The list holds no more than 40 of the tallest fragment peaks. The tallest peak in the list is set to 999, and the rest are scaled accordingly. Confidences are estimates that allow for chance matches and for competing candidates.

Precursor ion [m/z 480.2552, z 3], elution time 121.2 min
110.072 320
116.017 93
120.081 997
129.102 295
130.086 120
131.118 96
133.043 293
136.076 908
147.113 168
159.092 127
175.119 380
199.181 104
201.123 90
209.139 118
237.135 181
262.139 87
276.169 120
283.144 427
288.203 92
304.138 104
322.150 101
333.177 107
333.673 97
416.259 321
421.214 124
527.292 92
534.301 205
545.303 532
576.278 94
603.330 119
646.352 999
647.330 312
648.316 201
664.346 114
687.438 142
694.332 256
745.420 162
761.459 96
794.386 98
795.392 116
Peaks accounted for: 175.119 is y1 | 288.203 is y2 | 416.259 is y3 | 545.303 is y4 | 646.352 is y5 | 745.420 is y6 | 322.150 is b3 | 421.214 is b4 | 534.301 is b5 | 694.332 is b6 | 576.278 is b10^2 | 527.292 is y4-H2O | 304.138 is b3-H2O | 110.072 is H immonium | 133.043 is C(cam) immonium
Best candidate: SPHVLC[+57.0215]VTQ[+0.9840]QLR [95%]
Modifications: carbamidomethylation on C6 and deamidation on Q9
Explained intensity: 43%
Bonds covered: 9 of 11
Protein's organism: Homo sapiens
Observed mass: 1437.744 Da
Stretches of unproven order: S1-H3

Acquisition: The sample material stems from Homo sapiens. Conditions of this sample: material: ejaculated spermatozoa. The proteins were cleaved with trypsin. Method used for fragmentation: HCD.